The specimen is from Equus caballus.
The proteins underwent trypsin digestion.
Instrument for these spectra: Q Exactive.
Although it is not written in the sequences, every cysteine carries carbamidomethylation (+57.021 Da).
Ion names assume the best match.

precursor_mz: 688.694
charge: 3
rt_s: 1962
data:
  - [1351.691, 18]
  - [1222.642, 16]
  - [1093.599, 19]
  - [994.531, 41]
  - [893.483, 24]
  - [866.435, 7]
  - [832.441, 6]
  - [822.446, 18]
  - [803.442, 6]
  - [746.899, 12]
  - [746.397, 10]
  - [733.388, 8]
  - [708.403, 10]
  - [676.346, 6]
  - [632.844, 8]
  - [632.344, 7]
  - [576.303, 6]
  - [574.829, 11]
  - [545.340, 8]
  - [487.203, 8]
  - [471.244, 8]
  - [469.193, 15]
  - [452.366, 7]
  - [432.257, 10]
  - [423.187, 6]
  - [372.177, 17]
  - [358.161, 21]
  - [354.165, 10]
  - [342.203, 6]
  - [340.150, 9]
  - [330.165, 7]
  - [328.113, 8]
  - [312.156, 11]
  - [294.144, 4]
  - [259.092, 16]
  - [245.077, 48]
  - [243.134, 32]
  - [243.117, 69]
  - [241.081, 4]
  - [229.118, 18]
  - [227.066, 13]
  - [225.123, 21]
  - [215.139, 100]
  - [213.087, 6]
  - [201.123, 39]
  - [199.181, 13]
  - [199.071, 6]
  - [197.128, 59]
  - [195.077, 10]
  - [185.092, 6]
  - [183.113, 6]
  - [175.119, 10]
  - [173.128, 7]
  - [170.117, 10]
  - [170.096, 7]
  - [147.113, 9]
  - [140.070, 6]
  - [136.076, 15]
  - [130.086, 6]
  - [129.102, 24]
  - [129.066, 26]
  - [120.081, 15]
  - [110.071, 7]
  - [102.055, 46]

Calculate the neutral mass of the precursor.
From (m/z − 1.00728) × 3 we get 2063.060 Da.

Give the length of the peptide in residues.
The peptide has 17 residues.

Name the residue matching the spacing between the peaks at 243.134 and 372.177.
The spacing comes out at 129.043. That corresponds to glutamate (E), residue mass 129.043.

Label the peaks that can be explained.
102.055 a1, 129.102 y1-H2O, 130.086 y1-NH3, 136.076 immonium Y, 147.113 y1, 173.128 internal-VT-CO, 183.113 internal-VT-H2O, 201.123 internal-VT, 215.139 a2, 225.123 b2-H2O, 227.066 internal-ED-H2O, 229.118 internal-DI, 241.081 internal-EE-H2O, 243.134 b2, 245.077 internal-ED, 259.092 internal-EE, 312.156 internal-EVT-H2O, 330.165 internal-EVT, 340.150 internal-IED-H2O, 342.203 internal-DII, 354.165 b3-H2O, 358.161 internal-IED, 372.177 b3, 432.257 y3, 469.193 b4-H2O, 471.244 internal-IEDI, 487.203 b4, 545.340 y4, 676.346 y11++, 708.403 y5, 822.446 y6, 893.483 y7, 994.531 y8, 1093.599 y9, 1222.642 y10, 1351.691 y11

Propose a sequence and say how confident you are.
EIEDIIEEVTANYIREK - 90%

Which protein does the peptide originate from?
IQ motif containing GTPase activating protein 2 (IQGAP2, F6V6L8), residues 638 to 654.

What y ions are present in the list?
y1, y3, y4, y5, y6, y7, y8, y9, y10 and y11.

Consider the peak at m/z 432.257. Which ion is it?
m/z 432.257 is due to y3, that is, the last 3 residues (REK), charge 1+.

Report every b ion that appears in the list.
b2, b3 and b4.